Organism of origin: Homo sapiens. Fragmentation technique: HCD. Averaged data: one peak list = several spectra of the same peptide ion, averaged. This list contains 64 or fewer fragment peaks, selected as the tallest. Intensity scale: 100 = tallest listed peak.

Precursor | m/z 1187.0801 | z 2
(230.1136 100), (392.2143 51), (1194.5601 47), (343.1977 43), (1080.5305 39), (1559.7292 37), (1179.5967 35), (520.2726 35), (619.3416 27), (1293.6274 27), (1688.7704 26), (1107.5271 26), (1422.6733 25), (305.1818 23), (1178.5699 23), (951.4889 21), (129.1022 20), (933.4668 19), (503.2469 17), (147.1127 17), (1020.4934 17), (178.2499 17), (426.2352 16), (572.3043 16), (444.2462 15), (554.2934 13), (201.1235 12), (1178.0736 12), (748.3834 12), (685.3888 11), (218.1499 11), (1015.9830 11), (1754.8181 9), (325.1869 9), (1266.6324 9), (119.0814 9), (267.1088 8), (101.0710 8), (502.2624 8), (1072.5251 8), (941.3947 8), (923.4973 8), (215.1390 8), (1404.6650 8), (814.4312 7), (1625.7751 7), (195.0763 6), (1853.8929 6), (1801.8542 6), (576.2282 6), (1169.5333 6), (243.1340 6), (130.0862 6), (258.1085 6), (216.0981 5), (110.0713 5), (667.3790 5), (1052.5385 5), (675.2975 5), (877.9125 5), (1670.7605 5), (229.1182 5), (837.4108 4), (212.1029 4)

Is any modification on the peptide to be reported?
Negative.

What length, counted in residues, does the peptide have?
22 residues.

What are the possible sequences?
TQITQIEHEVSSSGQEVQSSAK, 0.99

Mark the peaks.
230.11 b2, 392.21 y4, 1194.56 y12, 343.20 b3, 1080.53 b9, 1559.73 y15, 1179.60 b10, 520.27 y5, 619.34 y6, 1293.63 y13, 1688.77 y16, 1107.53 y11, 1422.67 y14, 305.18 y3, 1178.57 p-NH3 2+, 951.49 b8, 129.10 y1-H2O, 933.47 y9, 503.25 y5-NH3, 147.11 y1, 1020.49 y10, 426.24 b4-H2O, 572.30 b5, 444.25 b4, 554.29 b5-H2O, 201.12 y2-NH3, 1178.07 p-H2O 2+, 748.38 y7, 685.39 b6, 218.15 y2, 1015.98 y19 2+, 1754.82 b16, 325.19 b3-H2O, 1266.63 b11, 267.11 internal EH, 101.07 Imm-Q, 502.26 y5-H2O, 1072.53 y20 2+, 923.50 a8, 215.14 internal IT, 1404.67 y14-H2O, 814.43 b7, 1625.78 b15, 1853.89 b17, 1801.85 y17, 243.13 internal IE, 130.09 y1-NH3, 258.11 internal QE, 216.10 internal QS, 110.07 Imm-H, 667.38 b6-H2O, 1052.54 a9, 877.91 b16 2+, 1670.76 y16-H2O, 229.12 internal EV, 212.10 b2-H2O

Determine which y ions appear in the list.
y1, y2, y3, y4, y5, y6, y7, y9, y10, y11, y12, y13, y14, y15, y16, y17, y19 and y20.